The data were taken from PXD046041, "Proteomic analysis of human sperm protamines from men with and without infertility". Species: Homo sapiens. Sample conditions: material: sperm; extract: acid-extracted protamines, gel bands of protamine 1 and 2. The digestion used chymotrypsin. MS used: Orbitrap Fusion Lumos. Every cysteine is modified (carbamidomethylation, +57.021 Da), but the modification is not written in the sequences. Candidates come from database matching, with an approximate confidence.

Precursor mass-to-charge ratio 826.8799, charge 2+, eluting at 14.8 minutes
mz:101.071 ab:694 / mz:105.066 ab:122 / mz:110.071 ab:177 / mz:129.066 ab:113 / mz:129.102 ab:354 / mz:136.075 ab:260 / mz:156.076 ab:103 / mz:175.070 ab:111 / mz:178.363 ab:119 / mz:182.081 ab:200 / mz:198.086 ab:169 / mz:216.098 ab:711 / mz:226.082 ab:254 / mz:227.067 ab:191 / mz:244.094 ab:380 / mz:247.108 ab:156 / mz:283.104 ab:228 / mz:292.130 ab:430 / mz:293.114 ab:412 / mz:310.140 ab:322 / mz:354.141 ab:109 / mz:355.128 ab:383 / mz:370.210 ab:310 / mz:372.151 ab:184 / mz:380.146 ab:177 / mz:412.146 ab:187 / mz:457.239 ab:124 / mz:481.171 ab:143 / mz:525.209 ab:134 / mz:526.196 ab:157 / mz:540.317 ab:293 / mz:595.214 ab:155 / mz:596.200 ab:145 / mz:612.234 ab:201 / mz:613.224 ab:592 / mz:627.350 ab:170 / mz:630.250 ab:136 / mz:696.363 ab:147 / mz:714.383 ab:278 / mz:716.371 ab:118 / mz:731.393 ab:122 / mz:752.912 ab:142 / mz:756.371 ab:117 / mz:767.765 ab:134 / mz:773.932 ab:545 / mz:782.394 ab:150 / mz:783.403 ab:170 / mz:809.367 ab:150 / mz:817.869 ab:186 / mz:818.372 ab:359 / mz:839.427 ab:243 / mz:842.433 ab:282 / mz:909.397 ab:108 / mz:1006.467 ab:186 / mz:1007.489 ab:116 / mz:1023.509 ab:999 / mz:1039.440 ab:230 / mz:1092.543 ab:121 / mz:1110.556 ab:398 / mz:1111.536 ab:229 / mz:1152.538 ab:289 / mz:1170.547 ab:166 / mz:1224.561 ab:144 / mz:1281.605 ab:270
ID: QDQGNSPSGKGISSQY (confidence 99%)
Mods: none | Error: +0.9 ppm | Intensity explained: 60% | Backbone bonds with an ion: 6 of 15 | Source protein: Semenogelin-1 (SEMG1, P04279) | Protein positions: 144-159 | Organism: Homo sapiens | Measured neutral mass: 1651.745 Da | Peptide ends: one end was not made by the enzyme | Order taken from the database: Q1-D2, G4-S6, P7-S8, G9-S14
Fragment annotation: a1 at 101.071 | Y immonium at 136.075 | SS internal at 175.070 | y1 at 182.081 | a2 at 216.098 | b2-H2O at 226.082 | b2-NH3 at 227.067 | b2 at 244.094 | y2-H2O at 292.130 | y2-NH3 at 293.114 | y2 at 310.140 | b3-H2O at 354.141 | b3-NH3 at 355.128 | PSGK internal at 370.210 | b3 at 372.151 | y3-NH3 at 380.146 | b4-NH3 at 412.146 | b5-H2O at 525.209 | PSGKGI internal at 540.317 | b6-H2O at 612.234 | b6-NH3 at 613.224 | b6 at 630.250 | p-H2O 2+ at 817.869 | p-NH3 2+ at 818.372 | y8 at 839.427 | y10 at 1023.509 | b11-NH3 at 1039.440 | b12-NH3 at 1152.538 | y13 at 1281.605